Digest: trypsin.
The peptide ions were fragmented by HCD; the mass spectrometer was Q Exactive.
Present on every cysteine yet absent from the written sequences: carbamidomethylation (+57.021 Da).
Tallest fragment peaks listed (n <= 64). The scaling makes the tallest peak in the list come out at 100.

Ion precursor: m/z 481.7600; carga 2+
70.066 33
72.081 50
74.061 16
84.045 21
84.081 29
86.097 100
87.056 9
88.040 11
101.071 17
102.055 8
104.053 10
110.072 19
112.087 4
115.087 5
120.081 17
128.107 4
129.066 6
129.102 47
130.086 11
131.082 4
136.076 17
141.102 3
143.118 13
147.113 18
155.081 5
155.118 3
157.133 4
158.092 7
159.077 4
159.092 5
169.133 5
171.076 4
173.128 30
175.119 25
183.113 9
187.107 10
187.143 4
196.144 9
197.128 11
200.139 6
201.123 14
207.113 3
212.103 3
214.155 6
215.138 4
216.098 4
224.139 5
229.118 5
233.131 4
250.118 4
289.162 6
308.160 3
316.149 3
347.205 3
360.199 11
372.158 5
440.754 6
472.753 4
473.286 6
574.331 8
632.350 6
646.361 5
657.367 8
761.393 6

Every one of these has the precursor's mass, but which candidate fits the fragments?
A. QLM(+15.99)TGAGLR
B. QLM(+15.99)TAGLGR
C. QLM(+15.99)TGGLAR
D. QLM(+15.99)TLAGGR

Answer: D
The matched b and y ions number 3 for A, 3 for B, 3 for C and 5 for D.

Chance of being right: 0.99
Fragment matches: 86.097 is immonium L/I, 175.119 is y1, 84.045 is immonium Q-NH3, 101.071 is a1, 74.061 is immonium T, 360.199 is y4, 104.053 is immonium M, 657.367 is y7-CH4SO, 574.331 is y6, 158.092 is y1-NH3, 473.286 is y5, 214.155 is a2, 289.162 is y3, 224.139 is b2-H2O, 372.158 is b3-NH3, 112.087 is immonium R-NH3, 472.753 is parent-H2O²⁺